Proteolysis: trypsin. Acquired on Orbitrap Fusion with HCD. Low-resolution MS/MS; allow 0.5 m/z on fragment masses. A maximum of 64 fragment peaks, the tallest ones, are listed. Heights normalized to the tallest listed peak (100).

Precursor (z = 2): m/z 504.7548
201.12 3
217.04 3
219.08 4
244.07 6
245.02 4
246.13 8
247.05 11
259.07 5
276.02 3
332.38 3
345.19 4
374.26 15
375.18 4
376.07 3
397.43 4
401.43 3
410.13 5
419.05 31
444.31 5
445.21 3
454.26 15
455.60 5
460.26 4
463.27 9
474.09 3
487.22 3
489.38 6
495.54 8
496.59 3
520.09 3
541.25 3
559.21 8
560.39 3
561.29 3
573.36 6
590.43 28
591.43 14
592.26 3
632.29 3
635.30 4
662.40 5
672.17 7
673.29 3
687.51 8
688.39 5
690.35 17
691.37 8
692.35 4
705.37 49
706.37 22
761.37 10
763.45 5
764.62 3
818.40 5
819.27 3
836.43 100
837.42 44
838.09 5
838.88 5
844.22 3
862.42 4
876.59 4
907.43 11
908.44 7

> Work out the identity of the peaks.
246.13 is y2, 374.26 is y3, 489.38 is y4, 590.43 is y5, 705.37 is y6, 836.43 is y7, 907.43 is y8, 454.26 is y8^2, 635.30 is b6, 763.45 is b7, 862.42 is b8, 573.36 is y5-NH3, 818.40 is y7-H2O, 419.05 is b4 or y7^2, 495.54 is parent-H2O^2, 375.18 is y3 iso1, 591.43 is y5 iso1, 706.37 is y6 iso1, 819.27 is y7-H2O iso1, 837.42 is y7 iso1, 908.44 is y8 iso1

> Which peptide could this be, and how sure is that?
TAMDTDKVK (0.99)

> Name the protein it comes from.
T-complex protein 1 subunit beta (CCT2, Q940P8), residues 237 to 245.

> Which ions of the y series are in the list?
y2, y3, y4, y5, y6, y7 and y8.

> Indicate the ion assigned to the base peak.
The signal at m/z 836.43 is annotated y7: the last 7 residues (MDTDKVK), charge 1+.

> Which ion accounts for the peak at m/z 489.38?
m/z 489.38 is due to y4, that is, the last 4 residues (DKVK), charge 1+.